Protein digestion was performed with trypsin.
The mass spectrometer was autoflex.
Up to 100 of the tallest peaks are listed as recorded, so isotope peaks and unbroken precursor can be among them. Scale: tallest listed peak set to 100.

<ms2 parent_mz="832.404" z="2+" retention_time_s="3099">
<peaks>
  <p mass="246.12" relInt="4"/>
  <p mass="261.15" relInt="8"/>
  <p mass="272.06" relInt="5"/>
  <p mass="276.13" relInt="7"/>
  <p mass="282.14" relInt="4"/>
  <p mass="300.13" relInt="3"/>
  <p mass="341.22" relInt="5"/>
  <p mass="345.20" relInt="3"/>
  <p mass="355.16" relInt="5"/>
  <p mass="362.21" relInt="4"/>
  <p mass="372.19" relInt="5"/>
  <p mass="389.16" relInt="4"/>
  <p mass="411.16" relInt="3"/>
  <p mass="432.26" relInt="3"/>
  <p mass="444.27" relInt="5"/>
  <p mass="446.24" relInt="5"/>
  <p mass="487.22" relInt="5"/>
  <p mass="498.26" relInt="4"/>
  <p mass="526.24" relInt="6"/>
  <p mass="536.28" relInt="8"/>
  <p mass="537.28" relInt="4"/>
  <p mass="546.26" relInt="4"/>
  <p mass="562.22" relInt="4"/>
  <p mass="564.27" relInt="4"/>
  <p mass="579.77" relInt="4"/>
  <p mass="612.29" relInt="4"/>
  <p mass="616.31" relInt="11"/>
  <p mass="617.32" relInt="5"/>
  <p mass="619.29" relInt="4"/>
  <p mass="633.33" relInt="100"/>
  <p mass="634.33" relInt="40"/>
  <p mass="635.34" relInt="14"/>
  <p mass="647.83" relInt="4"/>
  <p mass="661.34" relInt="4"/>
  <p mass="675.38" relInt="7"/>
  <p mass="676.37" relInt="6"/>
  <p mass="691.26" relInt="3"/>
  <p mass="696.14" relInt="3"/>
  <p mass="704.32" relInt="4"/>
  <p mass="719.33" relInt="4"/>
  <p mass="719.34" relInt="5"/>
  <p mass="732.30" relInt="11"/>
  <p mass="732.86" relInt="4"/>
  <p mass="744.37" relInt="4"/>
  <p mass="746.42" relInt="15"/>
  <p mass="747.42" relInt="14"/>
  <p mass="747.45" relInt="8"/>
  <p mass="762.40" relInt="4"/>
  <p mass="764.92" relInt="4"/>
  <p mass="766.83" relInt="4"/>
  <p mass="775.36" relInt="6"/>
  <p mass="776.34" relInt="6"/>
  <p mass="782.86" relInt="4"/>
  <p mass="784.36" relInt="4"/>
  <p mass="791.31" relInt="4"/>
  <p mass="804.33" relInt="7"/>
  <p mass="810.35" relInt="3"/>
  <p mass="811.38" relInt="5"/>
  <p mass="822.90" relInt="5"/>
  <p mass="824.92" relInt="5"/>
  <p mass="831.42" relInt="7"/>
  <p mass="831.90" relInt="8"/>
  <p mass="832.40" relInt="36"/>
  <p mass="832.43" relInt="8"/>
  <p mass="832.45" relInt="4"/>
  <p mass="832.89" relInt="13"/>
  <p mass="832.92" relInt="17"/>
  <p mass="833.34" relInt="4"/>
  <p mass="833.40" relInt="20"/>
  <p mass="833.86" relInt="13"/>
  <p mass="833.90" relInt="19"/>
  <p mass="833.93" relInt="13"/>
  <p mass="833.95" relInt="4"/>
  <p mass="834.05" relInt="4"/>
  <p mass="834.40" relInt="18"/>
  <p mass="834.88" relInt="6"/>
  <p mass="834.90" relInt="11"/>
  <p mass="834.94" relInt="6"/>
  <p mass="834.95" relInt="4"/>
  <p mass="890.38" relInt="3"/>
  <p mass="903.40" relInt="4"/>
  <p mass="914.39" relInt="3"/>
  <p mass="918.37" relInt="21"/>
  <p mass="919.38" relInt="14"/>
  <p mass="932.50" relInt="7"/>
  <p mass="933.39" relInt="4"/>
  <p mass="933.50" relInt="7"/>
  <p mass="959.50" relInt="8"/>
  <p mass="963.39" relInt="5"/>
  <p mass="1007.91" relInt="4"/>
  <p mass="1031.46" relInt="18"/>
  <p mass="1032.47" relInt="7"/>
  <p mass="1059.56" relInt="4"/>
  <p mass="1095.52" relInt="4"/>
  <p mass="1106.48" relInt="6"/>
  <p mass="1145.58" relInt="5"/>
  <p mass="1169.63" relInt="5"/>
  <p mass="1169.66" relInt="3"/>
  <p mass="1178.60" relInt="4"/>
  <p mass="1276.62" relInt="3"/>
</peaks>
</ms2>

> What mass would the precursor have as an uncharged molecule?
Mass (neutral) 1662.793 Da, computed as (m/z − 1.00728) × 2.

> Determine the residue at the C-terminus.
It is lysine (K).

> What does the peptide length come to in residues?
A total of 13 residues.

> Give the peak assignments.
261.15: y2 +NK | 536.28: y4 +FQ | 633.33: y5 +P | 746.42: y6 +I | 932.50: y7 +W | 1276.62: y10 +SEQ | 782.86: y12^2 +QC[+57.0215] | 732.30: b6 | 918.37: b7 +W | 1031.46: b8 +I | 372.19: y3-NH3 | 616.31: y5-NH3 | 890.38: a7 | 832.40: precursor^2 | 537.28: y4+i | 617.32: y5-NH3+i | 634.33: y5+i | 635.34: y5+2i | 747.42: y6+i | 919.38: b7+i | 1032.47: b8+i

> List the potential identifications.
VQC[+57.0215]SEQWIPFQNK, 0.99

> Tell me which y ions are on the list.
y2, y4, y5, y6, y7, y10 and y12.

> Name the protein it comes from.
Lymphocyte antigen 75 (LY75, O60449), residues 949 to 961.